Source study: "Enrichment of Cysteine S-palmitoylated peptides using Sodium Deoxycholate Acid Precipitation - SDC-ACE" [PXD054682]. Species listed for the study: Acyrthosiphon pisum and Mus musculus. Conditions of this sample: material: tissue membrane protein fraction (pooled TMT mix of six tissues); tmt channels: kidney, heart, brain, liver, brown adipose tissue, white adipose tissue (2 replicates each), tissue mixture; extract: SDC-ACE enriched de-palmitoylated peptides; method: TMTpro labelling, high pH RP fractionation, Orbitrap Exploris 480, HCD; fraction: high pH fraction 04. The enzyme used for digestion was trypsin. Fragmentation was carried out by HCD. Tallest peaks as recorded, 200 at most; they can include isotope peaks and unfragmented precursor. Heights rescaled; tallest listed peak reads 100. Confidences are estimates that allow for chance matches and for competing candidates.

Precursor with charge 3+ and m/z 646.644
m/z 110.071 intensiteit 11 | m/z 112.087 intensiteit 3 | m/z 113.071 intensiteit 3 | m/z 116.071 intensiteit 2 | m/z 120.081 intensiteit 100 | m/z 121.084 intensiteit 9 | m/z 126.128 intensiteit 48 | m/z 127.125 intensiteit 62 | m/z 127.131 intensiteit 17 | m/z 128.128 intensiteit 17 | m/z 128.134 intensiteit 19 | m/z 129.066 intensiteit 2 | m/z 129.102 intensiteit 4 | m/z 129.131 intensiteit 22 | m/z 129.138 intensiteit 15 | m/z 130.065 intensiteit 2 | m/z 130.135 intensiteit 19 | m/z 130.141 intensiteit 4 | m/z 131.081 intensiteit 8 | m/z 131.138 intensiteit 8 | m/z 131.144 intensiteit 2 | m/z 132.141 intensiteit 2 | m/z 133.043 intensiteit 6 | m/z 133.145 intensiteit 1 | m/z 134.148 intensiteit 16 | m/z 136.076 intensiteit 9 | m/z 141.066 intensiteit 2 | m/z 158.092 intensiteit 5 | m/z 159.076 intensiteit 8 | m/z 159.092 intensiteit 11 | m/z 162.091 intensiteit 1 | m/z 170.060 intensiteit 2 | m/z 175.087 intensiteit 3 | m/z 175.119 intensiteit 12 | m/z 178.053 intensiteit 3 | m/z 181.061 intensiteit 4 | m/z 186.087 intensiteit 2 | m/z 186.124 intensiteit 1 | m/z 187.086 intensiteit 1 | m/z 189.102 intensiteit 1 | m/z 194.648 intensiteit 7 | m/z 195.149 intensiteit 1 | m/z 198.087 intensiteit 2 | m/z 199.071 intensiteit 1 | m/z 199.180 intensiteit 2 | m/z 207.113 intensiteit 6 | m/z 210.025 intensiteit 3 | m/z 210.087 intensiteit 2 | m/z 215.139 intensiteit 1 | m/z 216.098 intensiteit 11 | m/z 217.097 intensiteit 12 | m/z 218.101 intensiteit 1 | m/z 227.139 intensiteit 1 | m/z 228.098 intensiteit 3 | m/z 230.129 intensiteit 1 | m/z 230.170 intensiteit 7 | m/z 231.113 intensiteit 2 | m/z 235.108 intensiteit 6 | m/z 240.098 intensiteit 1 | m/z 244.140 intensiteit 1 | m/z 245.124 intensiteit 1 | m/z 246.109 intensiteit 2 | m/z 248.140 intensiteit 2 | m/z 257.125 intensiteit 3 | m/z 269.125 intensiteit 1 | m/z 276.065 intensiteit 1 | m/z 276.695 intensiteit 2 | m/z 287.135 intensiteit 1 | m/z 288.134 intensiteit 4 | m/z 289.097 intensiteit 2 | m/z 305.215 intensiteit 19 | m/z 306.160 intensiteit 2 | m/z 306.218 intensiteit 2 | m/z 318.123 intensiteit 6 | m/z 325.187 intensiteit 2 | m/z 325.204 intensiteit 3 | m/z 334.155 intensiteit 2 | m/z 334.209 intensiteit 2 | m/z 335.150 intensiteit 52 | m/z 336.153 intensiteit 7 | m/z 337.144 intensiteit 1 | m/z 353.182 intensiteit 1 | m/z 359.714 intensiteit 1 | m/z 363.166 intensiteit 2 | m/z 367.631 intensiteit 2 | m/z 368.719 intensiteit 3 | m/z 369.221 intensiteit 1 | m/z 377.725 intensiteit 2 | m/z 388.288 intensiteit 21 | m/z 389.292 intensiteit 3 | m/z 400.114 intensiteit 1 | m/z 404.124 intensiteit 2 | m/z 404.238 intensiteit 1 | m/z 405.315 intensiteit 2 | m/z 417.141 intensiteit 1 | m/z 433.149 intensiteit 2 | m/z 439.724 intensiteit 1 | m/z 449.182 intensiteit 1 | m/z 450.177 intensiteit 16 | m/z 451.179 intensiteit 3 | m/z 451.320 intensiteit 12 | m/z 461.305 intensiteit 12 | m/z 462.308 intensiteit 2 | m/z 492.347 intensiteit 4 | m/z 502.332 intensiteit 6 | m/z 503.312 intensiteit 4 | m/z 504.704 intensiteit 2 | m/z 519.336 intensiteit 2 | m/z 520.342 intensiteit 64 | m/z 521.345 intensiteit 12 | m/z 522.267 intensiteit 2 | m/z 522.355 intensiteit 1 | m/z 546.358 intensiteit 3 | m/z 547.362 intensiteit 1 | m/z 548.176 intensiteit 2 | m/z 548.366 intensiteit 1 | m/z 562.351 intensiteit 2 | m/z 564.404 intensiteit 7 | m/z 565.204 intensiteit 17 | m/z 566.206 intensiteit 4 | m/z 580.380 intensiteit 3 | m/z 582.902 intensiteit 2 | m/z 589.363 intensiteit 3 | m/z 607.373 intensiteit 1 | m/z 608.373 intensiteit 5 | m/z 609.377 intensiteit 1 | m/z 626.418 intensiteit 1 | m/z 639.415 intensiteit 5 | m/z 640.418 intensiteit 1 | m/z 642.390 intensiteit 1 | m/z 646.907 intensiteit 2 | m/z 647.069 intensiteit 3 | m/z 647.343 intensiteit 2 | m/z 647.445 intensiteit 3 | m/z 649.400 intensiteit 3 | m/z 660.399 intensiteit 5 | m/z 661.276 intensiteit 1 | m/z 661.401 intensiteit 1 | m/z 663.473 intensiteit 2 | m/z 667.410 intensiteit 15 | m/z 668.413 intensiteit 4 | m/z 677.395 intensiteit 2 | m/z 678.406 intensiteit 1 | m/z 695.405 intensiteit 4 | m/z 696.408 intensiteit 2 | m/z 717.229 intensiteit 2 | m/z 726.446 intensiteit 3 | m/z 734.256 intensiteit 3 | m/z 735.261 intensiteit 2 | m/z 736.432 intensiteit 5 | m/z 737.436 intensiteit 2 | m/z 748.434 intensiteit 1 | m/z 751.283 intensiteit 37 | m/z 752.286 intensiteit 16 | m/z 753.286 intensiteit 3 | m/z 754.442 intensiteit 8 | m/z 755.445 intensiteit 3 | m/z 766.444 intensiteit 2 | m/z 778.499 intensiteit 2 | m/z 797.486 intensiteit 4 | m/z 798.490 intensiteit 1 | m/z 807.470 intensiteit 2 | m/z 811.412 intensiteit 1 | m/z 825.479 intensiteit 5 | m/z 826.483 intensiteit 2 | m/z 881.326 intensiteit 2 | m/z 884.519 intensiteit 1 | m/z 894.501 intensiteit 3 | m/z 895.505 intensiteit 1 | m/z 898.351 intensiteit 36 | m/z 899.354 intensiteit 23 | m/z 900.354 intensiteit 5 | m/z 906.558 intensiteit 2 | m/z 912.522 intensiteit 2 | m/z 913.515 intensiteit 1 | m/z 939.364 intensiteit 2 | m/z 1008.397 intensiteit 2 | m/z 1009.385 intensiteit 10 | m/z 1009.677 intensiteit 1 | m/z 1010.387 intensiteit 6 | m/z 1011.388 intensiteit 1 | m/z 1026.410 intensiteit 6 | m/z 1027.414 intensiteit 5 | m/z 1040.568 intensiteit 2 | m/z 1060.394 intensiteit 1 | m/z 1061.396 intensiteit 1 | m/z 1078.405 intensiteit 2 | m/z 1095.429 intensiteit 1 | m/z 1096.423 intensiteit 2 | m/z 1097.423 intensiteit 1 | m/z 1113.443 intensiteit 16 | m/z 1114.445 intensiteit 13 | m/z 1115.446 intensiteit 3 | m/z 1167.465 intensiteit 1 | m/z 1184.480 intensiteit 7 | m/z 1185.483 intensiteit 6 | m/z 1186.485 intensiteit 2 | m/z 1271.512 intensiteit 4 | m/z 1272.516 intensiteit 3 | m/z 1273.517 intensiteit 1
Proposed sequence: SK[+304.2071]FSASQFWDDC[+57.0215]R
Match probability: 99%
Formula: C79[13C]7H125N21[15N]2O26S; Monoisotopic mass: 1936.9062 Da; Cleavages seen: 11 of 12; Protein: Long-chain fatty acid transport protein 2 (Slc27a2, O35488); Precursor neutral mass: 1936.910 Da; Order not fixed by the main ion series: S1-K2
Assignments: imm(F) (120.081), b2 (520.342), reporter (127.125), y2 (335.150), reporter (126.128), y5 (751.283), y6 (898.351), y6+i (899.354), reporter (129.131), reporter (128.134), whole tag (305.215), reporter (130.135), y4 (565.204), reporter (128.128), reporter (127.131), y5+i (752.286), y8 (1113.443), reporter (134.148), y3 (450.177), reporter (129.138), b3 (667.410), y8+i (1114.445), b2+i (521.345), y1 (175.119), int. FS-18 (217.097), int. SQ (216.098), imm(W) (159.092), y7-17 (1009.385), imm(F)+i (121.084), int. SA (159.076), b4 (754.442), int. SA-28 (131.081), reporter (131.138), y2+i (336.153), y9 (1184.480), y7 (1026.410), int. FS (235.108), y2-17 (318.123), b2-18 (502.332), int. FS-28 (207.113), imm(C(cam)) (133.043), y9+i (1185.483), y7-17+i (1010.387), b5 (825.479), y7+i (1027.414), b4-18 (736.432), y6+2i (900.354), y1-17 (158.092), a3 (639.415), y4+i (566.206), reporter (130.141), a5 (797.486), b3+i (668.413), y10 (1271.512), a2 (492.347), b2-17 (503.312), b4+i (755.445), b3-18 (649.400), y10+i (1272.516), y5+2i (753.286), y3+i (451.179), y8+2i (1115.446), int. SAS-18 (228.098), y5-17 (734.256), a4 (726.446), b3-18^2 (325.204), b6-18 (894.501), imm(R-17) (112.087), b4-18^2 (368.719), int. K[+304.2071]F (580.380), b5+i (826.483), int. SQ-18 (198.087), int. FW-28 (306.160), y4-17 (548.176), y6-17 (881.326), int. SA-18 (141.066), b4^2 (377.725), int. FW (334.155), y3-17 (433.149), y5-17+i (735.261), reporter (132.141), b4-18+i (737.436), int. SAS (246.109), reporter (131.144), y7-18 (1008.397), b5-18 (807.470), int. SQF (363.166), b3^2 (334.209), whole tag+i (306.218), y9+2i (1186.485), y8-17 (1096.423), y7-18^2 (504.704), y5-17^2 (367.631), b7 (1040.568), b5-18^2 (404.238), a3+i (640.418), b4-18^2+i (369.221), int. ASQ (287.135), y10+2i (1273.517), b6-18+i (895.505), y8-17+i (1097.423), a5+i (798.490), int. FS-18+i (218.101), int. DC[+57.0215] (276.065), int. ASQ-18 (269.125), int. WDD (417.141), y8-18 (1095.429), int. FWD (449.182), y7-17+2i (1011.388), reporter (133.145)